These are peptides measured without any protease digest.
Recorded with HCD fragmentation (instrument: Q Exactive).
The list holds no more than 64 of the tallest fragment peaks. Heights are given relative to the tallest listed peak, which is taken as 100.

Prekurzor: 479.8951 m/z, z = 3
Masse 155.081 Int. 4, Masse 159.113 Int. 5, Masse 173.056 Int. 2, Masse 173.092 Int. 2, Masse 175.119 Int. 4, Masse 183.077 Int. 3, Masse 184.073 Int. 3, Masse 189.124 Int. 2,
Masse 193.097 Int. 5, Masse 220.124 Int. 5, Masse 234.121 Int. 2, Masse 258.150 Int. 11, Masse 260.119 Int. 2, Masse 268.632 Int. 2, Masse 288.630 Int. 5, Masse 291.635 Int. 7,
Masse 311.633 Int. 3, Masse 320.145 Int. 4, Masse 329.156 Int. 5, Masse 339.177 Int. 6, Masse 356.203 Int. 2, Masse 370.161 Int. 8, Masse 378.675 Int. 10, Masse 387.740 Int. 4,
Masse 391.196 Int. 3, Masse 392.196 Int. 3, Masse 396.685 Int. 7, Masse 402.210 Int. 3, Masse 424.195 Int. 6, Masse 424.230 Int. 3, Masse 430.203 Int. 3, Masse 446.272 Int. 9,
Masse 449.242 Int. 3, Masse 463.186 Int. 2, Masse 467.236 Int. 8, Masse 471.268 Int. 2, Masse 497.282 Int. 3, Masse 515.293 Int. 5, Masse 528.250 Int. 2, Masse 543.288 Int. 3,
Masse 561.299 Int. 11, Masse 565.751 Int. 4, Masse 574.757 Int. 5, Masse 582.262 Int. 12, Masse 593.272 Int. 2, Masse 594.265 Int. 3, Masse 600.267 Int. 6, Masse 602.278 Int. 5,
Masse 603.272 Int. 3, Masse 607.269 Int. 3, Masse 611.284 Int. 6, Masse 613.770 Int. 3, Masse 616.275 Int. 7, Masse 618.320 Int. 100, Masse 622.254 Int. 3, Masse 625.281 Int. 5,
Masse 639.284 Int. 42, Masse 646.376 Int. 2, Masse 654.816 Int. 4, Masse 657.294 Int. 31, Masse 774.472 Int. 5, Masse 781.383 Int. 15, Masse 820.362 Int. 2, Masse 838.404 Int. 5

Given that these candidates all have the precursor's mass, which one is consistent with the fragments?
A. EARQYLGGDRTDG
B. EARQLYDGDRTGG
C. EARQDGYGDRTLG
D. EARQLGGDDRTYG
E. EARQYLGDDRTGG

Best fit: C
Matched b and y ions per candidate: 1 for A, 1 for B, 13 for C, 2 for D and 1 for E.

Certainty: 99%
Peak annotations:
int. DG: 173.056
a2: 173.092
b2-H2O: 183.077
y2: 189.124
b4-H2O²⁺: 234.121
b5-H2O²⁺: 291.635
b6-H2O²⁺: 320.145
int. GDR: 329.156
b3-H2O: 339.177
int. ARQ: 356.203
y7²⁺: 391.196
int. GDRT: 430.203
y4: 446.272
b4-H2O: 467.236
y5-H2O: 543.288
y5: 561.299
b10-H2O²⁺: 565.751
b10²⁺: 574.757
b5-H2O: 582.262
b5: 600.267
b11-H2O²⁺: 616.275
y6: 618.320
b11²⁺: 625.281
b6-H2O: 639.284
y12²⁺: 654.816
b6: 657.294
y7: 781.383
b7: 820.362
y8: 838.404